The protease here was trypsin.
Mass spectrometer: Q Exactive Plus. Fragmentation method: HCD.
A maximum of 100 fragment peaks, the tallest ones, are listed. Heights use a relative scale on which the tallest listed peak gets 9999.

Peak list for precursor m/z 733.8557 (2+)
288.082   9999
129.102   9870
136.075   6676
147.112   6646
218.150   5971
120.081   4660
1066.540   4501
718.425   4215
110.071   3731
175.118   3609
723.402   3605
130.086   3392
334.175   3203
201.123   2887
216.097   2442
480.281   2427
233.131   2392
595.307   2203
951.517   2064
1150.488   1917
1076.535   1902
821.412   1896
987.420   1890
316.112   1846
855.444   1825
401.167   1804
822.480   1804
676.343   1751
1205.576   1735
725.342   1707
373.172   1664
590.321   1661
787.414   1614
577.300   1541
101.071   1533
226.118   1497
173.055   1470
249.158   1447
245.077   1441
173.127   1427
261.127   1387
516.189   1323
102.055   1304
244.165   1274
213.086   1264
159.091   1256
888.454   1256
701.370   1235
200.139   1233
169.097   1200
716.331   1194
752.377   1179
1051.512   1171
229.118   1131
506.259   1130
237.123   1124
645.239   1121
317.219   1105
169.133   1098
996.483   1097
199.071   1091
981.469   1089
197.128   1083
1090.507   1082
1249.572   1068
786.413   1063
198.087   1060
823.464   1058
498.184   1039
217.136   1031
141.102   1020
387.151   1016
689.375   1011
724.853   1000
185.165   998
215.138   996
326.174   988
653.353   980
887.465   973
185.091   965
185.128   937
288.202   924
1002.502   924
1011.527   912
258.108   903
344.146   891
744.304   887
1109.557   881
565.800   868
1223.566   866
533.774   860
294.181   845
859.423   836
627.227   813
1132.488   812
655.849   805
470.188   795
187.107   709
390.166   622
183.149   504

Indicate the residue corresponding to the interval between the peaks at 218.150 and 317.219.
Observed difference: 99.069. Matching residue: valine (V). Residue mass: 99.068.

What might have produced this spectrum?
N[+0.9840]GDLDEVKDYVAK
Chance of being right: 99%

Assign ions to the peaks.
imm(E) 102.055, y1-H2O 129.102, y1-NH3 130.086, imm(Y) 136.075, y1 147.112, b2 173.055, y2-H2O 200.139, y2-NH3 201.123, y2 218.150, internal DL 229.118, internal DE 245.077, b3 288.082, y3 317.219, internal YVA 334.175, internal DLD 344.146, a4 373.172, b4 401.167, y4 480.281, b5-H2O 498.184, internal VKDY 506.259, b5 516.189, y9++ 533.774, y5-H2O 577.300, y10++ 590.321, y5 595.307, b6-H2O 627.227, b6 645.239, y12++ 676.343, y6 723.402, parent-H2O++ 724.853, parent-NH3++ 725.342, b7 744.304, y8 951.517, b9 987.420, y9 1066.540, b10-H2O 1132.488, b10 1150.488